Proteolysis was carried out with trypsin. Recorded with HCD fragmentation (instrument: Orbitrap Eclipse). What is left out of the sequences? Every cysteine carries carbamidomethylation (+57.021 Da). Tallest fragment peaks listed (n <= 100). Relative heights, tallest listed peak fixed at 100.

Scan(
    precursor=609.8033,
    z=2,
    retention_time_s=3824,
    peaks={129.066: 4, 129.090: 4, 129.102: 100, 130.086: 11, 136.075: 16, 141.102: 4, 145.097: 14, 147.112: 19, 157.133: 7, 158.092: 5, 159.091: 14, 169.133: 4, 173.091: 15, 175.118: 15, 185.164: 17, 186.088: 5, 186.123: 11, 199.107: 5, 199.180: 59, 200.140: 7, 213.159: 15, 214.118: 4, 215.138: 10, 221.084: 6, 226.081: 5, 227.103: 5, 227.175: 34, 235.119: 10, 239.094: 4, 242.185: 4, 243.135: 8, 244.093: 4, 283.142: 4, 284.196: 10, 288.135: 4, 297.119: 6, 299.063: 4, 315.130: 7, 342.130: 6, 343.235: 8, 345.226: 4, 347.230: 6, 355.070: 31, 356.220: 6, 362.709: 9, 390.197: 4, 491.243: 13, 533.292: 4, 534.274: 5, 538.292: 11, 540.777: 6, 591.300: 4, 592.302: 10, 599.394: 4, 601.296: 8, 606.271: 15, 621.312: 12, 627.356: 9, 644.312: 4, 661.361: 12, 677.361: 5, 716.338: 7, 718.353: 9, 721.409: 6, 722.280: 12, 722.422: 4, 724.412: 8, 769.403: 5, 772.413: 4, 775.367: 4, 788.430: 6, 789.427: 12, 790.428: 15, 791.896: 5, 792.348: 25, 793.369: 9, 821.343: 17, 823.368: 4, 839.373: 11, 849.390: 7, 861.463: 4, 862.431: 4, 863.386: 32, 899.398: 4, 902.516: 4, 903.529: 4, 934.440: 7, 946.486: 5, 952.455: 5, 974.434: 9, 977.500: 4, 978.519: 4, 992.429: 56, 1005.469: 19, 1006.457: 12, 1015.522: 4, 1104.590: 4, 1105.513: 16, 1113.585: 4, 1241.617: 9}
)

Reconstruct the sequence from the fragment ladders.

The precursor sits at m/z 609.8033 with charge 2+, so the neutral mass is 1217.592 Da.

y series, read from the C-terminus, beginning at water plus a proton (19.018):
y1 147.112: +128.094 = K
y3 390.197: +243.085 = possibly D + Q, or E + N, or G + W (order not shown)
y4 491.243: +101.046 = T
y5 606.271: +115.028 = D
y6 792.348: +186.077 = W
y7 863.386: +71.038 = A
y8 992.429: +129.043 = E
y9 1105.513: +113.084 = L/I
Last y ion to whole peptide (MH+): 113.09 = L/I

For the b series, read from the N-terminus and start from a proton (1.007):
b2 227.175: +226.168 = maybe L/I + L/I
b3 356.220: +129.045 = E

From these steps alone: LLEAWDT<gap 243.085>K. L = Leu or Ile.

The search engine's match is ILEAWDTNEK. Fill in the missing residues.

Gap 243.085 -> NE (243.086)
Calculated mass 1217.593 Da; observed 1217.592 Da.

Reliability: confident
Explained peaks:
  129.102 y_1-H2O
  130.086 y_1-NH3
  147.112 y_1
  159.091 imm. W
  199.180 a_2
  227.175 b_2
  356.220 b_3
  390.197 y_3
  491.243 y_4
  606.271 y_5
  792.348 y_6
  863.386 y_7
  992.429 y_8
  1105.513 y_9